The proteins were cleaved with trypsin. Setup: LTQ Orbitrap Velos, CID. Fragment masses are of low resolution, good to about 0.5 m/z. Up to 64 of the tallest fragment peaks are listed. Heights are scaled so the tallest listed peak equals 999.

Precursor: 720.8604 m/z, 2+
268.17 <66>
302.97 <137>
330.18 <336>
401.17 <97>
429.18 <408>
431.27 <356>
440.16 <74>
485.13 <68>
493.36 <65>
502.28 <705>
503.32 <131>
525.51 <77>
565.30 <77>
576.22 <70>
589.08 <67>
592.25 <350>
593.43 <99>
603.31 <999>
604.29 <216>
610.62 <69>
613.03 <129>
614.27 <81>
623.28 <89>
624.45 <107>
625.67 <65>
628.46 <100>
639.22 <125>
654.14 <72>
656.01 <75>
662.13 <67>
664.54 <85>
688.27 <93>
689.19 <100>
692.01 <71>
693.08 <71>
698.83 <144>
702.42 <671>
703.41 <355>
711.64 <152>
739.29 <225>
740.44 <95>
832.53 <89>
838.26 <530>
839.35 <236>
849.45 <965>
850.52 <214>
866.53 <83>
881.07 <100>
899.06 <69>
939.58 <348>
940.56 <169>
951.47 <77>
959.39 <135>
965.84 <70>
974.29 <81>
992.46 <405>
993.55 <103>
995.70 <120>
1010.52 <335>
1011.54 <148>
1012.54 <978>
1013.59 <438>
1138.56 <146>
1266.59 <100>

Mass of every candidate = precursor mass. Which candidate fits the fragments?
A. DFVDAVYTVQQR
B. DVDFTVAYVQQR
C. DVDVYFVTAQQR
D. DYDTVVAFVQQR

C, peptide DVDVYFVTAQQR.

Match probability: 99%
Peak annotations: 330.18: b3; 401.17: a4; 429.18: b4; 431.27: y3; 502.28: y4; 503.32: y4 M+1; 592.25: b5; 593.43: b5 M+1; 603.31: y5; 604.29: y5 M+1; 702.42: y6; 703.41: y6 M+1; 739.29: b6; 740.44: b6 M+1; 832.53: y7-NH3; 838.26: b7; 839.35: b7 M+1; 849.45: y7; 850.52: y7 M+1; 939.58: b8; 940.56: b8 M+1; 992.46: b9-H2O; 993.55: b9-H2O M+1; 1010.52: b9; 1011.54: b9 M+1; 1012.54: y8; 1013.59: y8 M+1; 1138.56: b10; 1266.59: b11